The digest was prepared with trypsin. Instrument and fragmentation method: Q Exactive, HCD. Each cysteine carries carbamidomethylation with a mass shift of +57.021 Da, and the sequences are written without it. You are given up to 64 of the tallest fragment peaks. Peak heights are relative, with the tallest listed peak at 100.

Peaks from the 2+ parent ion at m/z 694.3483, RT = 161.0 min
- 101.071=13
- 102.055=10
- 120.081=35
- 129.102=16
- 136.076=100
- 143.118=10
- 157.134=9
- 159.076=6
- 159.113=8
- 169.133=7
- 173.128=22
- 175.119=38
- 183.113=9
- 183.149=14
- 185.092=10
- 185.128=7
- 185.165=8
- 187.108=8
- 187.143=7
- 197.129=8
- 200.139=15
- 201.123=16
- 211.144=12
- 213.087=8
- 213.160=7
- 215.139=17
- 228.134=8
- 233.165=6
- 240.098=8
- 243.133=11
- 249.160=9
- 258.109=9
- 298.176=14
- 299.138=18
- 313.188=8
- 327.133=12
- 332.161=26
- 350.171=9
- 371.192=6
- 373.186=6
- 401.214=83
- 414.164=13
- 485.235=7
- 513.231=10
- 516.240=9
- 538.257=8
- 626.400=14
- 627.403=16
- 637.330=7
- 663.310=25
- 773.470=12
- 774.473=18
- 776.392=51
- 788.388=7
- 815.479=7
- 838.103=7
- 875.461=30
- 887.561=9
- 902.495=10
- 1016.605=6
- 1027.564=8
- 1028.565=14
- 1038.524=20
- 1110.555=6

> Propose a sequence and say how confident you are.
#1 VSYYVLFDPER	very strong, 99%

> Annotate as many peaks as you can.
y(1)+ at 175.12 | y(3)+ at 401.21 | y(4)+ at 516.24 | y(5)+ at 663.31 | y(5)++ at 332.16 | y(6)+ at 776.39 | y(7)+ at 875.46 | y(8)+ at 1038.52 | b(2)+ at 187.11 | b(3)+ at 350.17 | b(4)+ at 513.23 | a(2)+ at 159.11 | internal DP-CO at 185.09 | internal VL-CO at 185.17 | internal DP at 213.09 | internal VL at 213.16 | internal YY-CO at 299.14 | internal YY at 327.13 | internal SYY at 414.16 | immonium E at 102.06 | immonium F at 120.08 | immonium Y at 136.08